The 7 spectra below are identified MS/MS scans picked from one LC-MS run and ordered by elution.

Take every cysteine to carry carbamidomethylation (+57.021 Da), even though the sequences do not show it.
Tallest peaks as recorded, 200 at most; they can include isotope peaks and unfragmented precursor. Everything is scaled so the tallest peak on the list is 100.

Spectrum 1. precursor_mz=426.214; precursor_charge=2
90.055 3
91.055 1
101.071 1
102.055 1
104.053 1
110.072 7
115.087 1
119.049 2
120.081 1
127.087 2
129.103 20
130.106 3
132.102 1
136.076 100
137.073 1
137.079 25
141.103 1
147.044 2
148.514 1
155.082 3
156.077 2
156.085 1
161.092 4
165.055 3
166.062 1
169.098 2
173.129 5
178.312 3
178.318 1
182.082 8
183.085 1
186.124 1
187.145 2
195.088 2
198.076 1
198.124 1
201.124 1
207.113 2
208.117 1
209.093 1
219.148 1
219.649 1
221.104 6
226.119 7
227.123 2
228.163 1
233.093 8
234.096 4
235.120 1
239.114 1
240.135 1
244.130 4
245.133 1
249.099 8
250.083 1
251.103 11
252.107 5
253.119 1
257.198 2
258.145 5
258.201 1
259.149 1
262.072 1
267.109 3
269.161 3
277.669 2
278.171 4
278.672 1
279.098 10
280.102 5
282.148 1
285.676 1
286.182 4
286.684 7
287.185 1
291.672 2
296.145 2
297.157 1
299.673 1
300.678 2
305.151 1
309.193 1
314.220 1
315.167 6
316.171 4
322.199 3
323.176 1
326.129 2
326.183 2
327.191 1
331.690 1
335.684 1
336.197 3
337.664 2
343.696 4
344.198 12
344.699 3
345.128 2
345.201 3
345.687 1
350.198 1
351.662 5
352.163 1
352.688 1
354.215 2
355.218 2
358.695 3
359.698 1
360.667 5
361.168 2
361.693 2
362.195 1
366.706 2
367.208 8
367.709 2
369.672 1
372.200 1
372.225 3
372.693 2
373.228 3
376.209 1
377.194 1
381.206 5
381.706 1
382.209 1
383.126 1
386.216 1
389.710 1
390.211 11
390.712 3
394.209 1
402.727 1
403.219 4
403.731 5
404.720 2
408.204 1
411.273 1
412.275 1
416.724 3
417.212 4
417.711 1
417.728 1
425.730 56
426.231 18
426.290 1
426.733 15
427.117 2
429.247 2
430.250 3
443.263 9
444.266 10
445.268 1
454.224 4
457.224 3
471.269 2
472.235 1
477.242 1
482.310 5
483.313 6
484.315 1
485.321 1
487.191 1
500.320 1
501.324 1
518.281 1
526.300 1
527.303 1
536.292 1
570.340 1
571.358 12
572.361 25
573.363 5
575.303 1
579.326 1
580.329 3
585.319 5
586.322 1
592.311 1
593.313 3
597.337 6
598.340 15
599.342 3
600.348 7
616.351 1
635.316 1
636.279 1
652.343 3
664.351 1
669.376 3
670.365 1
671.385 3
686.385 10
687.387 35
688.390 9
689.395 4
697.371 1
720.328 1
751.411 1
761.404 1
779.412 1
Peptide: EHKMGHL
ID confidence: 90%
Backbone bonds with an ion: 6 of 6
Peak annotations: [(132.102, "y1+"), (269.161, "y2+"), (326.183, "y3+"), (457.224, "y4+"), (585.319, "y5+"), (361.693, "y6++"), (267.109, "b2+"), (720.328, "b6+"), (360.667, "b6++"), (249.099, "b2-H2O+"), (377.194, "b3-H2O+"), (351.662, "b6-H2O++"), (102.055, "a1+"), (239.114, "a2+"), (367.208, "a3+"), (417.212, "prec-H2O++"), (104.053, "imm(M)"), (110.072, "imm(H)"), (352.163, "b6-H2O++ isotope"), (361.168, "b6++ isotope"), (362.195, "y6++ isotope"), (417.711, "prec-H2O++ isotope"), (586.322, "y5+ isotope")]

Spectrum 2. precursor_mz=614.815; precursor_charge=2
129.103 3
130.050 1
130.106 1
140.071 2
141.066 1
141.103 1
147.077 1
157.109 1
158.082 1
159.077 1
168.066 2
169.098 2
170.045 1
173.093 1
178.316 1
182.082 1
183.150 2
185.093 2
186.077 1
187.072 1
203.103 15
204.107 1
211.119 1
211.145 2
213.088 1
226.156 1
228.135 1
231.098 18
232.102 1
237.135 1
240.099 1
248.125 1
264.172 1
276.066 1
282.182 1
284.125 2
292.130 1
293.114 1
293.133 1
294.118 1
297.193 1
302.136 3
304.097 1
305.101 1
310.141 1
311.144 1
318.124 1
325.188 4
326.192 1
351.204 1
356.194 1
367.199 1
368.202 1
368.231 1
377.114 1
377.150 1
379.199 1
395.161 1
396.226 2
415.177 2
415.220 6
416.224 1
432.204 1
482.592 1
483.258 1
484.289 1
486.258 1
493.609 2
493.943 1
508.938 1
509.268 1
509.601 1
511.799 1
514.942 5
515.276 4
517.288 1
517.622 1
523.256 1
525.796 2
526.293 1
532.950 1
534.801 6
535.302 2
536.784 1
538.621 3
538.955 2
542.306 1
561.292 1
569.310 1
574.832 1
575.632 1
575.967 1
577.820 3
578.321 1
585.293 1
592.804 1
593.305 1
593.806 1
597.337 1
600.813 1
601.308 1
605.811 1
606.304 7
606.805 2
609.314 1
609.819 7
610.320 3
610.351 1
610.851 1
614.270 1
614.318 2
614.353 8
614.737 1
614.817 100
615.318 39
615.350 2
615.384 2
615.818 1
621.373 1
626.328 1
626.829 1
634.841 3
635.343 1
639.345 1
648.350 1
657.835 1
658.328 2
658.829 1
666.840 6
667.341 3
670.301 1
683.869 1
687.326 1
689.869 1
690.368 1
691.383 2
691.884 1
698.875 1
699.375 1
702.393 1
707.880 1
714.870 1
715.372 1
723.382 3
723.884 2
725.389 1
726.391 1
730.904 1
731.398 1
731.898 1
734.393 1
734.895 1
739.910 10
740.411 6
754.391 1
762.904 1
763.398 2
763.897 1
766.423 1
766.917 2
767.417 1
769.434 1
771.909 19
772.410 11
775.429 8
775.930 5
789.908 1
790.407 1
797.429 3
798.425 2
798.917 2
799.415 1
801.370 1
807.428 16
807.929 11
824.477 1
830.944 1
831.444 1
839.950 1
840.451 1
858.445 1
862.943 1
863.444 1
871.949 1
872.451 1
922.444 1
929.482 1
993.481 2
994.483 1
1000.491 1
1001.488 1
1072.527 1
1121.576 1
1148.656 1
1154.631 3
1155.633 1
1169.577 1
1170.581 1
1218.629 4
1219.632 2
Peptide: RATVNPSAPRC
ID confidence: 90%
Backbone bonds with an ion: 7 of 10
Peak annotations: [(432.204, "y3+"), (687.326, "y6+"), (801.370, "y7+"), (1001.488, "y9+"), (1072.527, "y10+"), (542.306, "b5+"), (726.391, "b7+"), (797.429, "b8+"), (525.796, "b10++"), (318.124, "y2-NH3+"), (415.177, "y3-NH3+"), (670.301, "y6-NH3+"), (211.119, "b2-NH3+"), (517.288, "b10-NH3++"), (769.434, "a8+"), (605.811, "prec-H2O++"), (606.304, "prec-NH3++"), (614.817, "prec++"), (526.293, "b10++ isotope"), (606.805, "prec-NH3++ isotope"), (615.318, "prec++ isotope"), (615.818, "prec++ 2nd isotope")]

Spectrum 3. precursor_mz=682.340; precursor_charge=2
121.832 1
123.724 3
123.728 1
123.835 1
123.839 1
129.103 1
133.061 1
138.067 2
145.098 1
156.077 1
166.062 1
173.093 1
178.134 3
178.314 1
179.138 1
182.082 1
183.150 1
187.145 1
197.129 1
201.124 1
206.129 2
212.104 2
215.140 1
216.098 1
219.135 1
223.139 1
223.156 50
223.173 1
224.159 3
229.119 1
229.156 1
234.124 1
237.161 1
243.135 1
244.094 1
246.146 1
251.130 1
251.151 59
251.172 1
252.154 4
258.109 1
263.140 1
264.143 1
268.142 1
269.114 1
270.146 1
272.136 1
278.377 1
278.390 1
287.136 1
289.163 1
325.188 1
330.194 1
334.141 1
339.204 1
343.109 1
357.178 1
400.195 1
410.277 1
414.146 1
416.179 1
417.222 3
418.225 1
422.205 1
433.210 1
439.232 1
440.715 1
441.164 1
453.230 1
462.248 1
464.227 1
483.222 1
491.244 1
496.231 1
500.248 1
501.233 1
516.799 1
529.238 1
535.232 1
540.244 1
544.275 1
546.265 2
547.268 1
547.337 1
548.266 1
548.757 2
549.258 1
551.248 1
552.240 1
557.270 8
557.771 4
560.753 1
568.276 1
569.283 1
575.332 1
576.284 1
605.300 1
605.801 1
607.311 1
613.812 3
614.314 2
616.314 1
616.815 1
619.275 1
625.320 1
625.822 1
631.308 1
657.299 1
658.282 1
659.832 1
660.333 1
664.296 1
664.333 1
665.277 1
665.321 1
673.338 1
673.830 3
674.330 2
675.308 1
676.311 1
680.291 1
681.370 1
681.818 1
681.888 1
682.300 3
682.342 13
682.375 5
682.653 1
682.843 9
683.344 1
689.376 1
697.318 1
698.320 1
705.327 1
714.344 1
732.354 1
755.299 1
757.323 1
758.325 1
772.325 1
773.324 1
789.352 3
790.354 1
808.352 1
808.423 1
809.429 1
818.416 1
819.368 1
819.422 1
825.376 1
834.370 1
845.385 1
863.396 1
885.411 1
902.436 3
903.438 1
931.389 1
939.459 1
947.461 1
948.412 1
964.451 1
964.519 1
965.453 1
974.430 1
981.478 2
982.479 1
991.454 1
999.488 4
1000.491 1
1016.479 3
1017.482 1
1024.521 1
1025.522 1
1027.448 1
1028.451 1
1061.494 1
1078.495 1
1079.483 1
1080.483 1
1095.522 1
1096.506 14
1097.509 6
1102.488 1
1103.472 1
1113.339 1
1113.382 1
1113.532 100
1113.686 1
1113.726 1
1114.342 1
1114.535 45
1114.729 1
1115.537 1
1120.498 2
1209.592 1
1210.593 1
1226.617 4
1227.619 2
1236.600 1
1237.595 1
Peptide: HLPNLNEEQRN
ID confidence: 99%
Backbone bonds with an ion: 10 of 10
Peak annotations: [(133.061, "y1+"), (289.163, "y2+"), (417.222, "y3+"), (546.265, "y4+"), (675.308, "y5+"), (789.352, "y6+"), (902.436, "y7+"), (1016.479, "y8+"), (1113.532, "y9+"), (557.270, "y9++"), (1226.617, "y10+"), (613.812, "y10++"), (251.151, "b2+"), (462.248, "b4+"), (575.332, "b5+"), (689.376, "b6+"), (818.416, "b7+"), (947.461, "b8+"), (616.314, "b10++"), (272.136, "y2-NH3+"), (400.195, "y3-NH3+"), (529.238, "y4-NH3+"), (657.299, "y5-H2O+"), (658.282, "y5-NH3+"), (772.325, "y6-NH3+"), (885.411, "y7-NH3+"), (1095.522, "y9-H2O+"), (1096.506, "y9-NH3+"), (548.757, "y9-NH3++"), (1209.592, "y10-NH3+"), (605.300, "y10-NH3++"), (330.194, "b3-H2O+"), (607.311, "b10-H2O++"), (223.156, "a2+"), (547.337, "a5+"), (673.338, "prec-H2O++"), (673.830, "prec-NH3++"), (682.342, "prec++"), (212.104, "internal-PN"), (216.098, "internal-NE-CO"), (244.094, "internal-NE"), (258.109, "internal-EQ"), (325.188, "internal-LPN"), (357.178, "internal-LNE"), (439.232, "internal-PNLN"), (568.276, "internal-PNLNE"), (697.318, "internal-PNLNEE"), (224.159, "a2+ isotope"), (252.154, "b2+ isotope"), (418.225, "y3+ isotope"), (547.268, "y4+ isotope"), (549.258, "y9-NH3++ isotope"), (557.771, "y9++ isotope"), (569.283, "internal-PNLNE isotope"), (605.801, "y10-NH3++ isotope"), (614.314, "y10++ isotope"), (616.815, "b10++ isotope"), (674.330, "prec-NH3++ isotope"), (676.311, "y5+ isotope"), (682.843, "prec++ isotope"), (683.344, "prec++ 2nd isotope"), (698.320, "internal-PNLNEE isotope"), (773.324, "y6-NH3+ isotope"), (790.354, "y6+ isotope"), (819.422, "b7+ isotope"), (903.438, "y7+ isotope"), (1017.482, "y8+ isotope"), (1097.509, "y9-NH3+ isotope"), (1210.593, "y10-NH3+ isotope"), (1227.619, "y10+ isotope")]

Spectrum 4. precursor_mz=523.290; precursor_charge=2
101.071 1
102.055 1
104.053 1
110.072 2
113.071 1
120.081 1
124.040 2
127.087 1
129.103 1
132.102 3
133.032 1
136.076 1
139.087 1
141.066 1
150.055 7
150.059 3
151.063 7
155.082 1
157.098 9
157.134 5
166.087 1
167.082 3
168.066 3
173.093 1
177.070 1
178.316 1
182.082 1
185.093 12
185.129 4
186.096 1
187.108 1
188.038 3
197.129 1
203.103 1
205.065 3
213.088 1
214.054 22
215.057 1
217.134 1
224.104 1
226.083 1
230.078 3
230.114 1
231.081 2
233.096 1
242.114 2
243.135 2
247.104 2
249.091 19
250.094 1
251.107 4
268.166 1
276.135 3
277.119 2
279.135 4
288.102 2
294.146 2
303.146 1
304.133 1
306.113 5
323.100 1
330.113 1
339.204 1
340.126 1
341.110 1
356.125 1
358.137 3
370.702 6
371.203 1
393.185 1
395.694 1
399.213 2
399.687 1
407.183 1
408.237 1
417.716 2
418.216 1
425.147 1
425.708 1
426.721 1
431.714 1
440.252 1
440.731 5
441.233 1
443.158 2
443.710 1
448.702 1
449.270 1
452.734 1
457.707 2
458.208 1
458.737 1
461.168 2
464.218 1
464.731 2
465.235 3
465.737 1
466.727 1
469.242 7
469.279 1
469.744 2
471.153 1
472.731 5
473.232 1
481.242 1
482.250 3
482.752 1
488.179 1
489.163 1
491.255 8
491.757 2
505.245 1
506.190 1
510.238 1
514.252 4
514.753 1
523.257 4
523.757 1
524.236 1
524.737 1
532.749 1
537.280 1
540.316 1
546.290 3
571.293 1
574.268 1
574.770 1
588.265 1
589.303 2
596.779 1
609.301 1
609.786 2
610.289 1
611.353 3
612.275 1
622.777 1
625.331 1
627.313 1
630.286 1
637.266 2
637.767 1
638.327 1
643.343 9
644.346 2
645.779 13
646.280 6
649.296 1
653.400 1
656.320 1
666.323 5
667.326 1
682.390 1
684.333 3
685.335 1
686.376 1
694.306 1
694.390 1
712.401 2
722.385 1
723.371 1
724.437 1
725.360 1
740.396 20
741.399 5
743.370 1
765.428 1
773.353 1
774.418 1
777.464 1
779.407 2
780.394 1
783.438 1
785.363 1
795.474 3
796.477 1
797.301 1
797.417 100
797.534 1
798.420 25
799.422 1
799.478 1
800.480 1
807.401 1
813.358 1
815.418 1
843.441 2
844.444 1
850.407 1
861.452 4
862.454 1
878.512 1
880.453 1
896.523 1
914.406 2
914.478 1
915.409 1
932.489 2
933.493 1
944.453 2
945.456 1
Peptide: IASGKPVAATM
ID confidence: 90%
Backbone bonds with an ion: 8 of 10
Peak annotations: [(150.059, "y1+"), (251.107, "y2+"), (393.185, "y4+"), (589.303, "y6+"), (774.418, "y8+"), (861.452, "y9+"), (932.489, "y10+"), (185.129, "b2+"), (653.400, "b7+"), (724.437, "b8+"), (795.474, "b9+"), (896.523, "b10+"), (233.096, "y2-H2O+"), (304.133, "y3-H2O+"), (571.293, "y6-H2O+"), (843.441, "y9-H2O+"), (914.478, "y10-H2O+"), (440.252, "b5-NH3+"), (777.464, "b9-H2O+"), (878.512, "b10-H2O+"), (157.134, "a2+"), (104.053, "imm(M)"), (796.477, "b9+ isotope"), (844.444, "y9-H2O+ isotope"), (862.454, "y9+ isotope"), (933.493, "y10+ isotope")]

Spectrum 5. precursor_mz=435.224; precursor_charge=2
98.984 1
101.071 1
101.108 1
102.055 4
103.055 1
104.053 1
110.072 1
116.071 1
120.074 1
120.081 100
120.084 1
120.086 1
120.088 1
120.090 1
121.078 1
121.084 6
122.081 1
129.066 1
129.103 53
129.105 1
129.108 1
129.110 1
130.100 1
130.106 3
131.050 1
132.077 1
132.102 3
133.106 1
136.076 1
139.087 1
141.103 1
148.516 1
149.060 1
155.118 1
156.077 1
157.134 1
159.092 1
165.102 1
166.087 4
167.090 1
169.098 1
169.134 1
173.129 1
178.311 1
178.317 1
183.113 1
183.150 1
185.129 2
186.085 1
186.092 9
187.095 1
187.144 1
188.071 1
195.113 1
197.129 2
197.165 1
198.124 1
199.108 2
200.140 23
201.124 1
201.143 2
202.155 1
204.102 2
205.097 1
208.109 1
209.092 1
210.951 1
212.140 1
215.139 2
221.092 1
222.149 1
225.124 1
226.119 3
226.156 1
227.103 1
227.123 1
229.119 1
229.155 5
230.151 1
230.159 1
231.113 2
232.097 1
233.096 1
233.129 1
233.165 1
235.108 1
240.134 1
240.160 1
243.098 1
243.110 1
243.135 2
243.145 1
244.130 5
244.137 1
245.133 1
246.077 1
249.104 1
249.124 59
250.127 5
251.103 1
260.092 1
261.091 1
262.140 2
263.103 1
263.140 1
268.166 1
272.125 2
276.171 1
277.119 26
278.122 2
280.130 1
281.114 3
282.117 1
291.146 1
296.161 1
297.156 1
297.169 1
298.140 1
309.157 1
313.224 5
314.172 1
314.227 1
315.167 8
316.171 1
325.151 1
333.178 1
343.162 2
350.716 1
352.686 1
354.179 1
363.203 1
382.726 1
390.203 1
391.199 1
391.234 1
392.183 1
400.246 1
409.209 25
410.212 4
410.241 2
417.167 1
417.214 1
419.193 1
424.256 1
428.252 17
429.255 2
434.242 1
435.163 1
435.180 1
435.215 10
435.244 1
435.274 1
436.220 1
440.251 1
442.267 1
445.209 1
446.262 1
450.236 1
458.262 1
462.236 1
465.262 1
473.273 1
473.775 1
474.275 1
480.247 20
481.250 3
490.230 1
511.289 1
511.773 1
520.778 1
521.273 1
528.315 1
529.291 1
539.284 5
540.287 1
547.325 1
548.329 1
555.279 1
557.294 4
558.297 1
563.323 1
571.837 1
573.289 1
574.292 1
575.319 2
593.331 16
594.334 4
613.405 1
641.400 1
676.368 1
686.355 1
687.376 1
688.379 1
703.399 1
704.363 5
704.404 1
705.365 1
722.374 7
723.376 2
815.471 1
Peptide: FEIAKDF
ID confidence: 99%
Backbone bonds with an ion: 6 of 6
Peak annotations: [(166.087, "y1+"), (281.114, "y2+"), (409.209, "y3+"), (480.247, "y4+"), (593.331, "y5+"), (297.169, "y5++"), (722.374, "y6+"), (277.119, "b2+"), (390.203, "b3+"), (704.363, "b6+"), (352.686, "b6++"), (263.103, "y2-H2O+"), (391.199, "y3-H2O+"), (392.183, "y3-NH3+"), (462.236, "y4-H2O+"), (575.319, "y5-H2O+"), (686.355, "b6-H2O+"), (249.124, "a2+"), (676.368, "a6+"), (157.134, "internal-IA-CO"), (185.129, "internal-IA"), (200.140, "internal-AK"), (215.139, "internal-EI-CO"), (225.124, "internal-EI-H2O"), (243.135, "internal-EI"), (244.130, "internal-KD"), (296.161, "internal-EIA-H2O"), (313.224, "internal-IAK"), (314.172, "internal-EIA"), (315.167, "internal-AKD"), (428.252, "internal-IAKD"), (442.267, "internal-EIAK"), (101.108, "imm(K)"), (102.055, "imm(E)"), (120.081, "imm(F)"), (167.090, "y1+ isotope"), (201.143, "internal-AK isotope"), (244.137, "internal-EI isotope"), (245.133, "internal-KD isotope"), (250.127, "a2+ isotope"), (278.122, "b2+ isotope"), (282.117, "y2+ isotope"), (314.227, "internal-IAK isotope"), (316.171, "internal-AKD isotope"), (410.212, "y3+ isotope"), (429.255, "internal-IAKD isotope"), (481.250, "y4+ isotope"), (594.334, "y5+ isotope"), (705.365, "b6+ isotope"), (723.376, "y6+ isotope")]

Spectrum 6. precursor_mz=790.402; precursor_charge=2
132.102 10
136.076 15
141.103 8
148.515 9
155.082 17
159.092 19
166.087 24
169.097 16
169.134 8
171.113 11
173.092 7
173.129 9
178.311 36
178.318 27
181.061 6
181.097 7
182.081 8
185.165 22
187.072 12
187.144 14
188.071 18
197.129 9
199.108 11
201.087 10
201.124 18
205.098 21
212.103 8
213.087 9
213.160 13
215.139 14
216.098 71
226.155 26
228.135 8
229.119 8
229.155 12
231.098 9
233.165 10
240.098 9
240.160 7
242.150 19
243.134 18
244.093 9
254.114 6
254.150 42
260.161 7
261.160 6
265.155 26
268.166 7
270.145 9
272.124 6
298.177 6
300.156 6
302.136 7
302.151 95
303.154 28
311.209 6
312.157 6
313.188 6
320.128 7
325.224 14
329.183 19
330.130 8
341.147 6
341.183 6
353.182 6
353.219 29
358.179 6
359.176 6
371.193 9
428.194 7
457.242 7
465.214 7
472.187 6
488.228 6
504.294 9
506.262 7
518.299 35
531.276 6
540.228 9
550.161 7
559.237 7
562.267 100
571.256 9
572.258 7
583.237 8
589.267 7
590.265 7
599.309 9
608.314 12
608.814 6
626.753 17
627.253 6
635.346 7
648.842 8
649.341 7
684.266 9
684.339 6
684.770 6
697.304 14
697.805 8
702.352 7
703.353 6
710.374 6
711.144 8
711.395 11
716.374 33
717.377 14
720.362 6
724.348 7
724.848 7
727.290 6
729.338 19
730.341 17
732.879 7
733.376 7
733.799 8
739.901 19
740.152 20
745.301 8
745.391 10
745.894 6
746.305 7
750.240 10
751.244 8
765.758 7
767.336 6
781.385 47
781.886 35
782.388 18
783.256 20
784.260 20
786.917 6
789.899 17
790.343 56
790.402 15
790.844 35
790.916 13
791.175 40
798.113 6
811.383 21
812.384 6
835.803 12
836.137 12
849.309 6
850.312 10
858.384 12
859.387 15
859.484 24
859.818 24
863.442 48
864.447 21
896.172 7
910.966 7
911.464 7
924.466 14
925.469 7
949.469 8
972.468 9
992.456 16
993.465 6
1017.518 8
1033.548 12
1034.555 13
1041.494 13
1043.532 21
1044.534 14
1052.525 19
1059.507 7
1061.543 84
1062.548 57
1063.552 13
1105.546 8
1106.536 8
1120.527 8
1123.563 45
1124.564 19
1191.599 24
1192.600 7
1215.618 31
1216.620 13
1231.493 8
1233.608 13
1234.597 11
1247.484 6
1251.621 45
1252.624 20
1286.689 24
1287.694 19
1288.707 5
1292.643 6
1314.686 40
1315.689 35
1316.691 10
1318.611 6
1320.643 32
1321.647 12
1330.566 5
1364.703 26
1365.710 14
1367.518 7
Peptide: SQIQAQISALEEQL, carrying a sodium ion in place of a proton (+21.982 Da) at an undetermined site
ID confidence: 90%
Peak annotations: [(132.102, "y1+"), (260.161, "y2+"), (540.228, "y4+"), (724.348, "y6+"), (811.383, "y7+"), (924.466, "y8+"), (1052.525, "y9+"), (1123.563, "y10+"), (1251.621, "y11+"), (1364.703, "y12+"), (216.098, "b2+"), (329.183, "b3+"), (457.242, "b4+"), (1191.599, "b11+"), (1320.643, "b12+"), (242.150, "y2-H2O+"), (243.134, "y2-NH3+"), (371.193, "y3-H2O+"), (1105.546, "y10-H2O+"), (1233.608, "y11-H2O+"), (312.157, "b3-NH3+"), (1292.643, "a12+"), (790.402, "prec++"), (313.188, "internal-IQA"), (812.384, "y7+ isotope"), (925.469, "y8+ isotope"), (1124.564, "y10+ isotope"), (1192.600, "b11+ isotope"), (1252.624, "y11+ isotope"), (1321.647, "b12+ isotope"), (1365.710, "y12+ isotope")]

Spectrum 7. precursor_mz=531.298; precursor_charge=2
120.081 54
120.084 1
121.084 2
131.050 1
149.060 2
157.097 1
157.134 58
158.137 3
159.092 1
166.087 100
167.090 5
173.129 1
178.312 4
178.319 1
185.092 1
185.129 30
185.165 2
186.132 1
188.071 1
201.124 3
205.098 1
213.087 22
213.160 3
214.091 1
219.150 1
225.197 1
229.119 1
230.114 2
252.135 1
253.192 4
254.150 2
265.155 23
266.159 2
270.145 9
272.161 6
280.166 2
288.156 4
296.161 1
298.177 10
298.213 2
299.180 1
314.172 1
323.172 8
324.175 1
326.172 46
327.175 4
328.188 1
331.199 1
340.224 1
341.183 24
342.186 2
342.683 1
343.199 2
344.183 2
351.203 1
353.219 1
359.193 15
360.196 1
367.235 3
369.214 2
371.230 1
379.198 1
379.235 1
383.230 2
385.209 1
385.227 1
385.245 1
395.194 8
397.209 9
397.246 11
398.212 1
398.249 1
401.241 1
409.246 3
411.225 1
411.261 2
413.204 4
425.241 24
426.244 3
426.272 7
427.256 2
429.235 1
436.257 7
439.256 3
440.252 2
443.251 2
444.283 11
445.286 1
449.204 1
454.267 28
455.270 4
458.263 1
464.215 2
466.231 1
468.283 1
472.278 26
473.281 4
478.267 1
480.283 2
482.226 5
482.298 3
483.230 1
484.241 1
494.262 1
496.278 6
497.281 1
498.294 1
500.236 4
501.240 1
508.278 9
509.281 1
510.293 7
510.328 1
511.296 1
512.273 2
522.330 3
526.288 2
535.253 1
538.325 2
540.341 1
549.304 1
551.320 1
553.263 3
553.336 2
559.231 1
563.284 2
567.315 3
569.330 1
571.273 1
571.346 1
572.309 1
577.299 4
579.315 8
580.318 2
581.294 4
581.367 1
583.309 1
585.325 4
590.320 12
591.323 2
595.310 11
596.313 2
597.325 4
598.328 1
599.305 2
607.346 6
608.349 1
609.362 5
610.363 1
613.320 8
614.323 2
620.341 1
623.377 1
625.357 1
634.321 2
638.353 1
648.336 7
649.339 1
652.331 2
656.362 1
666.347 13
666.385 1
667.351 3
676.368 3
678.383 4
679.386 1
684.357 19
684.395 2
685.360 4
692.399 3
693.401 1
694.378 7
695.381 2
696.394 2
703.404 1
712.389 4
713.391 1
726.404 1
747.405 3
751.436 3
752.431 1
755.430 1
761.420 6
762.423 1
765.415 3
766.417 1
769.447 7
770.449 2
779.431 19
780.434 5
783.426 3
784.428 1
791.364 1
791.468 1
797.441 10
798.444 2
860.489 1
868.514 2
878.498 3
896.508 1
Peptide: AISSLPDIVF
ID confidence: 99%
Backbone bonds with an ion: 8 of 9
Peak annotations: [(166.087, "y1+"), (265.155, "y2+"), (590.320, "y5+"), (703.404, "y6+"), (185.129, "b2+"), (272.161, "b3+"), (359.193, "b4+"), (472.278, "b5+"), (569.330, "b6+"), (684.357, "b7+"), (797.441, "b8+"), (896.508, "b9+"), (572.309, "y5-H2O+"), (254.150, "b3-H2O+"), (341.183, "b4-H2O+"), (454.267, "b5-H2O+"), (551.320, "b6-H2O+"), (666.347, "b7-H2O+"), (779.431, "b8-H2O+"), (878.498, "b9-H2O+"), (157.134, "a2+"), (331.199, "a4+"), (444.283, "a5+"), (656.362, "a7+"), (769.447, "a8+"), (868.514, "a9+"), (173.129, "internal-IS-CO"), (185.092, "internal-PD-CO"), (185.165, "internal-IV-CO"), (201.124, "internal-IS"), (213.087, "internal-PD"), (213.160, "internal-IV"), (229.119, "internal-DI"), (270.145, "internal-ISS-H2O"), (280.166, "internal-SLP-H2O"), (288.156, "internal-ISS"), (298.177, "internal-SLP"), (326.172, "internal-LPD"), (328.188, "internal-DIV"), (385.209, "internal-SSLP"), (401.241, "internal-ISSL"), (413.204, "internal-SLPD"), (425.241, "internal-PDIV"), (439.256, "internal-LPDI"), (120.081, "imm(F)"), (121.084, "imm(F) isotope"), (158.137, "a2+ isotope"), (167.090, "y1+ isotope"), (186.132, "b2+ isotope"), (214.091, "internal-PD isotope"), (266.159, "y2+ isotope"), (299.180, "internal-SLP isotope"), (327.175, "internal-LPD isotope"), (342.186, "b4-H2O+ isotope"), (360.196, "b4+ isotope"), (426.244, "internal-PDIV isotope"), (445.286, "a5+ isotope"), (455.270, "b5-H2O+ isotope"), (473.281, "b5+ isotope"), (591.323, "y5+ isotope"), (667.351, "b7-H2O+ isotope"), (685.360, "b7+ isotope"), (770.449, "a8+ isotope"), (780.434, "b8-H2O+ isotope"), (798.444, "b8+ isotope")]

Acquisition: organism=Homo sapiens. Sample conditions: method: Orbitrap Fusion Lumos, chymotrypsin digest, EThcD. Digest: chymotrypsin. Fragment ions were generated by HCD.